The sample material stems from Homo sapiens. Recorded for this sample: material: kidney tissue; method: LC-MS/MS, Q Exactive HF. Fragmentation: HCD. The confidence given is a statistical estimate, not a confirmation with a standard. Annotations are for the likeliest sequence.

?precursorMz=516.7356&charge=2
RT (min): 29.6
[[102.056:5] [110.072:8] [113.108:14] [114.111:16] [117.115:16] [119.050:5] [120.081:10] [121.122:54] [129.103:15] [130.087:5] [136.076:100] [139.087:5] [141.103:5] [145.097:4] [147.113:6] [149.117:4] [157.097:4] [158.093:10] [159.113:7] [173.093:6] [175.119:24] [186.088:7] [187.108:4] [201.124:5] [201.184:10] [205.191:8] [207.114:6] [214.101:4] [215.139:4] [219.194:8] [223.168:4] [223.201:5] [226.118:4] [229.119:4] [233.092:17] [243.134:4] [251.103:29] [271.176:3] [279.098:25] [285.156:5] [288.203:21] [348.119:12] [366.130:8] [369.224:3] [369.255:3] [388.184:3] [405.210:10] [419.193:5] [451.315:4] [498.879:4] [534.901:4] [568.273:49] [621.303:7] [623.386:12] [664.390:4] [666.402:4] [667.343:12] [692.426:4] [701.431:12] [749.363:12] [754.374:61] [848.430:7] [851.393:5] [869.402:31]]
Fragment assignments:
  102.06 immonium E
  136.08 immonium Y
  158.09 y1-NH3
  159.11 int SV-CO
  175.12 y1
  187.11 int SV
  251.10 a2
  279.10 b2
  348.12 b3-H2O
  366.13 b3
  388.18 y3-NH3
  405.21 y3
  568.27 y4
  667.34 y5
  754.37 y6
  851.39 y7-H2O
  869.40 y7
Candidate: YDSVYTER 99%
Mass error: +0.6 ppm | Explained intensity: 51% | Backbone bonds with an ion: 6 of 7 | Species: Homo sapiens | Neutral mass: 1031.457 Da